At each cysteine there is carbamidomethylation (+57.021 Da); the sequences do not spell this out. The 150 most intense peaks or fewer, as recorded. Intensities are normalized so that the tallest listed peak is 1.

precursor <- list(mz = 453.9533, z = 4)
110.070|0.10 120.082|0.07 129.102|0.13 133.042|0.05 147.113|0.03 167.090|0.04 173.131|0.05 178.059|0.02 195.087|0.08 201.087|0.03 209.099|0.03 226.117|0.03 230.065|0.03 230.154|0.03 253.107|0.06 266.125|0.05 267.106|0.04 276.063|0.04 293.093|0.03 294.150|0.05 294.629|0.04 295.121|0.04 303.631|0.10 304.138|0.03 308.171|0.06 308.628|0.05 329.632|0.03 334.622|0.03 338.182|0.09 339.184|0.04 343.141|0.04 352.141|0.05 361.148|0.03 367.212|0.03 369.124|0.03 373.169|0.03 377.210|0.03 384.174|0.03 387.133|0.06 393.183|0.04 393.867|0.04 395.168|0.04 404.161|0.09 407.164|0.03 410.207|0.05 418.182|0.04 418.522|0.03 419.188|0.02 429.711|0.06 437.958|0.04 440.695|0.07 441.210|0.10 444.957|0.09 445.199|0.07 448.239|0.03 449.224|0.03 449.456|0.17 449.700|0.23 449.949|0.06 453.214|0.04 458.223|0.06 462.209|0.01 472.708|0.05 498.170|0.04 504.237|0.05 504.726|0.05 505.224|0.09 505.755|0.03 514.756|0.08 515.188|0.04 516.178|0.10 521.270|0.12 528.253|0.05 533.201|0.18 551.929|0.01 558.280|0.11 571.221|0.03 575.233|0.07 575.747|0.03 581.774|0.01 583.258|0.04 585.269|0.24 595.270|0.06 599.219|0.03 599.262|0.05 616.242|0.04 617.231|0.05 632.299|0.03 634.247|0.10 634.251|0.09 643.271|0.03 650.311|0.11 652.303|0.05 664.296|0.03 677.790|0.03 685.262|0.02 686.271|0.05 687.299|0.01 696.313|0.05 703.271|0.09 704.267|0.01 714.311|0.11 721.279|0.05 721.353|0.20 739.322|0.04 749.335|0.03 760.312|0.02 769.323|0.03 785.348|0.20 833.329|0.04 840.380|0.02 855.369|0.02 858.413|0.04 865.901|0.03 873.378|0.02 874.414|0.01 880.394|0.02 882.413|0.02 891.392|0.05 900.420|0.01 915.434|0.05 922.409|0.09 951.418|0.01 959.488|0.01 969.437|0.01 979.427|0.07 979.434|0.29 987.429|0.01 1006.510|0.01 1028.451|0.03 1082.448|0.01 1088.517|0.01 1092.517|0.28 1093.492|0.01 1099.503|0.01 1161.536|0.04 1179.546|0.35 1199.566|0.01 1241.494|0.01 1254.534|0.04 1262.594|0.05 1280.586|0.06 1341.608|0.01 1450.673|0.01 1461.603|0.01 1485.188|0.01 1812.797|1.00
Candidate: CDKETSLGHAEGSFM(ox)K (very high)
Modified residues: oxidation on M15
Calculated monoisotopic mass: 1811.7818 Da
Precursor mass error: +1.2 ppm
Explained intensity: 63%
Bonds covered: 14 of 15
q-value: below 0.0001
Observed mass: 1811.784 Da
Residues the ladder does not order: C1-D2
Matched peaks: 147.11 y1, 294.15 y2, 441.21 y3, 528.25 y4, 585.27 y5, 714.31 y6, 785.35 y7, 393.18 y7²⁺, 922.41 y8, 979.43 y9, 1092.52 y10, 1179.55 y11, 1280.59 y12, 276.06 b2, 404.16 b3, 533.20 b4, 267.11 b4²⁺, 634.25 b5, 721.28 b6, 361.15 b6²⁺, 891.39 b8, 1028.45 b9, 1099.50 b10, 643.27 b12²⁺, 129.10 y1-H2O, 521.27 y5-CH4SO, 650.31 y6-CH4SO, 696.31 y6-H2O, 721.35 y7-CH4SO, 384.17 y7-H2O²⁺, 858.41 y8-CH4SO, 915.43 y9-CH4SO, 1161.54 y11-H2O, 581.77 y11-NH3²⁺, 1262.59 y12-H2O, 632.30 y12-NH3²⁺, 387.13 b3-NH3, 515.19 b4-H2O, 516.18 b4-NH3, 616.24 b5-H2O, 617.23 b5-NH3, 308.63 b5-H2O²⁺, 703.27 b6-H2O, 352.14 b6-H2O²⁺, 873.38 b8-H2O, 1082.45 b10-NH3, 677.79 b13-H2O²⁺, 133.04 a1, 449.46 parent-H2O⁴⁺, 449.70 parent-NH3⁴⁺, 1812.80 parent, 195.09 internal-GH, 201.09 internal-AE, 266.13 internal-GHA, 308.17 internal-LGH, 373.17 internal-DKE, 395.17 internal-GHAE, 110.07 Imm-H, 120.08 Imm-F, 449.95 parent-NH3⁴⁺ isotope

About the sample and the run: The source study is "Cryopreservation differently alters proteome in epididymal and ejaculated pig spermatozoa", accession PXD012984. Sample source (organism): Sus scrofa domesticus. Experimental condition: material: spermatozoa. Proteins were cut into peptides with trypsin. The instrument was TripleTOF 5600.